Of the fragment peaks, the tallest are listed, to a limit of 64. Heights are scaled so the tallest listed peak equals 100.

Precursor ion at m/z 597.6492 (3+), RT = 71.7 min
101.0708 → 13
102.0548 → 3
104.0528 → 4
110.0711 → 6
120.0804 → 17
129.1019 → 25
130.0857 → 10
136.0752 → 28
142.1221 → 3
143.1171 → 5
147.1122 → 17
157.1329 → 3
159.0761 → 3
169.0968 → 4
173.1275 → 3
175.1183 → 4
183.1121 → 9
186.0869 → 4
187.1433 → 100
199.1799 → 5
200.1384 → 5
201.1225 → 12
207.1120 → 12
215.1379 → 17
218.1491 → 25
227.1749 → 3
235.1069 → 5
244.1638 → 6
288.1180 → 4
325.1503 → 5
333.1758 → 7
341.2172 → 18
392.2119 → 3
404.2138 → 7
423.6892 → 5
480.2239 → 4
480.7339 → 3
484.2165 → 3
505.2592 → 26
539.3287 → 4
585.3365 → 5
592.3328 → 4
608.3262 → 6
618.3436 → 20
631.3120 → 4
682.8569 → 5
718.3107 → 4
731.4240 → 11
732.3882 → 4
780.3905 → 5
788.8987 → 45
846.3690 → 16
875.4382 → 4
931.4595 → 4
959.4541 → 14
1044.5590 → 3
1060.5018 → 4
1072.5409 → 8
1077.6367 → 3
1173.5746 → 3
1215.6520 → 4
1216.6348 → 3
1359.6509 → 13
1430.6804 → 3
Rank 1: TLPDRDFSQLITADAK 99%
PTMs: none | Mass error: +2.6 ppm | Share of listed intensity explained: 64% | Backbone bonds with an ion: 9 of 15 | Measured neutral mass: 1789.926 Da | Residues the ladder does not order: T1-L2, P3-D4, R5-Q9
Marked peaks: imm(Q) = 101.0708, imm(F) = 120.0804, y1-H2O = 129.1019, y1-NH3 = 130.0857, y1 = 147.1122, a2 = 187.1433, int(LI-CO) = 199.1799, y2-H2O = 200.1384, y2-NH3 = 201.1225, int(FS-CO) = 207.1120, b2 = 215.1379, y2 = 218.1491, int(LI) = 227.1749, int(FS) = 235.1069, int(TAD) = 288.1180, y3 = 333.1758, y4 = 404.2138, int(PDRD) = 484.2165, y5 = 505.2592, y6 = 618.3436, y12(2+) = 682.8569, int(PDRDFS) = 718.3107, y7 = 731.4240, y14-NH3(2+) = 780.3905, y14(2+) = 788.8987, b9 = 1060.5018, b10 = 1173.5746

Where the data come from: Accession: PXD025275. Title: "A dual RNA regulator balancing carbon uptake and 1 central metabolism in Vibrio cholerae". Source organism: Vibrio cholerae O1 biovar El Tor str. N16961. Recorded for this sample: material: cell lysate immunoprecipitate; genotype: wild type with SPA-tagged vcdP over-expression plasmid; treatment: anti-FLAG pull-down; medium: LB; time: mid-log phase. Proteolysis was carried out with trypsin. Acquisition: HCD on Q Exactive Plus.